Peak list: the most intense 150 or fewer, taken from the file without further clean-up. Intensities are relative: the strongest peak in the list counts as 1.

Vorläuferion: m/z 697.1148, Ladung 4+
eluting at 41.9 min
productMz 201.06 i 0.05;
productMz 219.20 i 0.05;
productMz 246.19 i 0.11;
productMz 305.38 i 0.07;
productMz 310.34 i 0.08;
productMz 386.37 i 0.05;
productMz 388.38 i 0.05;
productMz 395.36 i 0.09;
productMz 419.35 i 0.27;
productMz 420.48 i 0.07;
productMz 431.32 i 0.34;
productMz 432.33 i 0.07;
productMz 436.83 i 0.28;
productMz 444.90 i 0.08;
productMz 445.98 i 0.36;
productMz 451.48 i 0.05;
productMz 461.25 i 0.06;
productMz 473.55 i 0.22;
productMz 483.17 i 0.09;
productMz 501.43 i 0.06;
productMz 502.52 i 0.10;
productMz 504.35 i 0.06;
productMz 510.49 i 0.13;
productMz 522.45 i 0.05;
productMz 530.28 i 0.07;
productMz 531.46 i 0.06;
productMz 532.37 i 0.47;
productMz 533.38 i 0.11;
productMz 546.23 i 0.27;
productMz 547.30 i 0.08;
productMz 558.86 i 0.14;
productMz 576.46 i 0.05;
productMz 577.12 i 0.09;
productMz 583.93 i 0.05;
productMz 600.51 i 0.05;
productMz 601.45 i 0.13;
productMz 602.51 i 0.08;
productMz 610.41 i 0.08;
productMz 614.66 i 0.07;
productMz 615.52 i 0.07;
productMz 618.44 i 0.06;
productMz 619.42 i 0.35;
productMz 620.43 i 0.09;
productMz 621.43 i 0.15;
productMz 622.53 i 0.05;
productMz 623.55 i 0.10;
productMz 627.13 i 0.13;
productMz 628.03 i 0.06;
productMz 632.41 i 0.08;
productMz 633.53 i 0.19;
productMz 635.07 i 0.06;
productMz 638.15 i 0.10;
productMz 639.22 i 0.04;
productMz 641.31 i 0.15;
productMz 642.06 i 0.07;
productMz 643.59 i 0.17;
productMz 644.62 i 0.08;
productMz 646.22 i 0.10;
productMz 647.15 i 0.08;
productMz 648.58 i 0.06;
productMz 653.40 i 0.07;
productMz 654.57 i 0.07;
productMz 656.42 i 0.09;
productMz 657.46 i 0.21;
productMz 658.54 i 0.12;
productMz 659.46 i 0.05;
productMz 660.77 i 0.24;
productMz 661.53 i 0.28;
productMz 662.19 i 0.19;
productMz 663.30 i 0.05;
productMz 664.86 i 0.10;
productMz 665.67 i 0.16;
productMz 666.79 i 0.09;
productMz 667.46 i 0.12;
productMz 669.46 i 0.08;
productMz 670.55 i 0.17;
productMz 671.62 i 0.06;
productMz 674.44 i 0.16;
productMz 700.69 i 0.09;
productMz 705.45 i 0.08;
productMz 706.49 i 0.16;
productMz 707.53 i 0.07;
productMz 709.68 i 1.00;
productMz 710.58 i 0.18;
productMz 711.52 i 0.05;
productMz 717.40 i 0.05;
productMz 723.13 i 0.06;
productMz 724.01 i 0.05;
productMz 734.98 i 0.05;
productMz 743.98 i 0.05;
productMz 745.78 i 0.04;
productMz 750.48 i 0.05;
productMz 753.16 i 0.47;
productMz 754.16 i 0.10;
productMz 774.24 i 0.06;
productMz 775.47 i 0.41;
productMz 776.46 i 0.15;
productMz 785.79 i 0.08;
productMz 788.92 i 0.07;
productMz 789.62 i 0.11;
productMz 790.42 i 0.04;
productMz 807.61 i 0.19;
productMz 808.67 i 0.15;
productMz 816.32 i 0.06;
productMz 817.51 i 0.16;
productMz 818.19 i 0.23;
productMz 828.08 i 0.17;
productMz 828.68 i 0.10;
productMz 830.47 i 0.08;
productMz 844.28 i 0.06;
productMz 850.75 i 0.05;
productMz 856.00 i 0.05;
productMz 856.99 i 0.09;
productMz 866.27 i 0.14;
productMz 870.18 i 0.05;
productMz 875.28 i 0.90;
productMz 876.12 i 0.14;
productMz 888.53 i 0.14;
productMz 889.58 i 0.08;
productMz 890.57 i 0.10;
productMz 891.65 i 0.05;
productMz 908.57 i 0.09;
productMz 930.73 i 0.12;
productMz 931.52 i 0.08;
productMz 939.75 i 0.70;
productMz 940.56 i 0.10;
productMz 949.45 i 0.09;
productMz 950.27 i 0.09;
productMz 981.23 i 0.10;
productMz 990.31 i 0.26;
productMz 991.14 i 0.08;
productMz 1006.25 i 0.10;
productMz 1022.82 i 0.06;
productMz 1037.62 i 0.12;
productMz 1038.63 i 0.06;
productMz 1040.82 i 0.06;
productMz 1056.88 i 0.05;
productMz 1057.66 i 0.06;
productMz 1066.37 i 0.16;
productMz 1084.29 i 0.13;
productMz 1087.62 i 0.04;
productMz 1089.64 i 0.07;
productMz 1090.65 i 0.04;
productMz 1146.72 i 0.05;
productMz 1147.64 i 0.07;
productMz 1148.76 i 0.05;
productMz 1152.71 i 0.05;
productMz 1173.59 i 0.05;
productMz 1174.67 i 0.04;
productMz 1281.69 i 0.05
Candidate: [+304.2054]-NLSSTTEDESPK[+304.2054]LTQN[+0.9840]GAQR
Conf.: highly likely
Runners-up: -
Modifications: an iTRAQ 8-plex tag on the N-terminus, an iTRAQ 8-plex tag on K12 and deamidation on N16
Calculated monoisotopic mass: 2784.4351 Da
Precursor mass error: -1.8 ppm
Bonds covered: 15 of 19
Observed mass: 2784.430 Da
Marked peaks:
b1	419.35
b1 isotope	420.48
y4	431.32
y4 isotope	432.33
b2	532.37
b2 isotope	533.38
y5	546.23
y5 isotope	547.30
b3-H2O	601.45
b3	619.42
b3 isotope	620.43
y6-H2O	656.42
y6	674.44
b4	706.49
b4 isotope	707.53
y10++	709.68
y11++	753.16
y7	775.47
y7 isotope	776.46
b5	807.61
y12++	817.51
y13++	875.28
y8	888.53
y8 isotope	889.58
b6-H2O	890.57
b6-H2O isotope	891.65
b6	908.57
y14++	939.75
y15++	990.31
b13++	1006.25
b7	1037.62
b7 isotope	1038.63
y17++	1084.29
b8	1152.71
b9	1281.69

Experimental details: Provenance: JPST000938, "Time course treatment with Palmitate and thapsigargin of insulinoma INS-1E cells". The biological source of the sample is Rattus rattus. Enzyme: trypsin. The fragmentation method was CID, and the measurements were made on LTQ Orbitrap Velos. The fragment scans are low resolution (about ±0.5 m/z).